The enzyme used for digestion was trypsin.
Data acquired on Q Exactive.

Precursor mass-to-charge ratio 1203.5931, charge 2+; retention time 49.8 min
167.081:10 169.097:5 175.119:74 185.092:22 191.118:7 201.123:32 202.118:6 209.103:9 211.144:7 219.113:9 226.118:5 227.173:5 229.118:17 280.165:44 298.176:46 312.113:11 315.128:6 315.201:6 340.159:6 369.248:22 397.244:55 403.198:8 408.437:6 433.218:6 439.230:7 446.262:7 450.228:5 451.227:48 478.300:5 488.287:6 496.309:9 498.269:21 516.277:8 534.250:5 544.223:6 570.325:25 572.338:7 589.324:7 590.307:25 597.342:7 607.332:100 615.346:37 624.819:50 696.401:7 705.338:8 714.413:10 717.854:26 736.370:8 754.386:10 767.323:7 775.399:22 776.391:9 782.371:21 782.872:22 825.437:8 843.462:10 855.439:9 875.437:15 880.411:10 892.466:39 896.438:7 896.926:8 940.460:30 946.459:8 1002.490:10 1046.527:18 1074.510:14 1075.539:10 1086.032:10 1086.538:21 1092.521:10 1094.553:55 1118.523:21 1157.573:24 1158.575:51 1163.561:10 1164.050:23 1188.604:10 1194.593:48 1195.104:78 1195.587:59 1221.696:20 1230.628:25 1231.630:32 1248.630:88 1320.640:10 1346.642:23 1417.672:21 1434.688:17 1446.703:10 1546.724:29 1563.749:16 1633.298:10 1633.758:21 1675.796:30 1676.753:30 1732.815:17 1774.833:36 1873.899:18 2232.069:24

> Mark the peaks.
  167.081 int(PS-H2O)
  169.097 int(AP)
  175.119 y1
  185.092 int(PS)
  191.118 a2
  201.123 int(SL)
  219.113 b2
  229.118 int(VE)
  280.165 int(PSL-H2O)
  298.176 int(PSL)
  397.244 int(PSLV)
  403.198 b4
  433.218 y3-H2O
  451.227 y3
  488.287 a5
  496.309 int(PSLVV)
  498.269 b5-H2O
  516.277 b5
  589.324 y4-H2O
  590.307 y4-NH3
  597.342 b6-H2O
  607.332 y4
  615.346 b6
  624.819 y10++
  696.401 b7-H2O
  705.338 y5-NH3
  714.413 b7
  717.854 y12++
  782.371 y13++
  782.872 y13++ M+1
  825.437 b8-H2O
  843.462 b8
  875.437 y7-NH3
  892.466 y7
  896.438 y15++
  1002.490 y17++
  1086.032 y19-NH3++
  1086.538 y19-NH3++ M+1
  1094.553 y19++
  1118.523 y9-NH3
  1158.575 b11
  1194.593 precursor-H2O++
  1195.104 precursor-NH3++
  1230.628 y10-H2O
  1231.630 y10-NH3
  1248.630 y10
  1346.642 y11-NH3
  1417.672 y12-NH3
  1434.688 y12
  1546.724 y13-NH3
  1563.749 y13
  1774.833 y15-NH3
  1873.899 y16-NH3
  2232.069 b20

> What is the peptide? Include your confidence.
{"FAPSLVVEEADINEGLDRFER": "fairly high"}